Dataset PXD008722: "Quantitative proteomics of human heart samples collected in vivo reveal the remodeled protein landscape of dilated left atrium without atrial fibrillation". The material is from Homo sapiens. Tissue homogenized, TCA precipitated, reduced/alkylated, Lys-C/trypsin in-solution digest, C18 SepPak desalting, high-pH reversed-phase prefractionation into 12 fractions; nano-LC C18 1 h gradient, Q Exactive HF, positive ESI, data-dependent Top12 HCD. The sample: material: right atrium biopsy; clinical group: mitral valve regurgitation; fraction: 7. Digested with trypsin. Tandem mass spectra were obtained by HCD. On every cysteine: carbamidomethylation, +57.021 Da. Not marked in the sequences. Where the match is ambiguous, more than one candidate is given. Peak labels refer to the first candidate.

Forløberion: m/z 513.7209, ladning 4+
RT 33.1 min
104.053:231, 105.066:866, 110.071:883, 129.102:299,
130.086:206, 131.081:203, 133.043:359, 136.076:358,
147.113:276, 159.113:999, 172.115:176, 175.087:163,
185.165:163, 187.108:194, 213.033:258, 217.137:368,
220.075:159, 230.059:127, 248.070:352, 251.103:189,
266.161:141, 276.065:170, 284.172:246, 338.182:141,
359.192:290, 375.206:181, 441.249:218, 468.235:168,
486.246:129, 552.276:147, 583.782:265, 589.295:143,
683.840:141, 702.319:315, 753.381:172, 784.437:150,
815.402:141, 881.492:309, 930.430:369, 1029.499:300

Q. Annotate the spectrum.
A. imm(H) = 110.07 | y1-H2O = 129.10 | y1-NH3 = 130.09 | imm(C(cam)) = 133.04 | imm(Y) = 136.08 | y1 = 147.11 | a2 = 220.08 | b2-H2O = 230.06 | b2 = 248.07 | y2-H2O = 266.16 | y2 = 284.17 | internal SLH = 338.18 | y3-H2O = 468.24 | y3 = 486.25 | y9^2 = 583.78 | y11^2 = 683.84 | y5 = 702.32 | y6 = 815.40 | y7 = 930.43 | y8 = 1029.50

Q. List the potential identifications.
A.
- SCCDYSLHVDISEW(ox)HK, 0.90

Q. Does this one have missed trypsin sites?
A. Missed cleavages: none.

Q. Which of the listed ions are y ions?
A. y1, y2, y3, y5, y6, y7, y8, y9 and y11.

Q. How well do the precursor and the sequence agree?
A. Referenced to the computed m/z of 513.7201, the error is +1.5 ppm.